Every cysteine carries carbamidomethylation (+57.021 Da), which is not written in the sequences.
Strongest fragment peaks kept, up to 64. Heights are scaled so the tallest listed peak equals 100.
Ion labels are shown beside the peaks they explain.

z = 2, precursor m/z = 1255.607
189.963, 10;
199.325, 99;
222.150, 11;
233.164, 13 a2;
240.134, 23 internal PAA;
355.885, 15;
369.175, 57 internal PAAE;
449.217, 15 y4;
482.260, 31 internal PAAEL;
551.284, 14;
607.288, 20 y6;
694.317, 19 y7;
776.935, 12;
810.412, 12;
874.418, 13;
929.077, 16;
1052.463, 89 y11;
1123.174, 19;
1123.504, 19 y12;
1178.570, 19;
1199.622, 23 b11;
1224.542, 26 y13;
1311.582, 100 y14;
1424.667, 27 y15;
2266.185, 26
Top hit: IFPAAELSEQISTAGTEASGTGNMK, probability 90%
Mods: none; Formula: C106H172N28O40S; Theoretical neutral mass: 2509.2006 Da; Share of listed intensity explained: 63%; Species: Schistosoma mansoni; Measured neutral mass: 2509.199 Da

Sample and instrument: Species of origin: Schistosoma mansoni. The sample: material: esophageal fragment of adult worm; time: adult, 45 days after mouse infection. The proteins were cleaved with trypsin. The spectra were recorded on Q Exactive HF.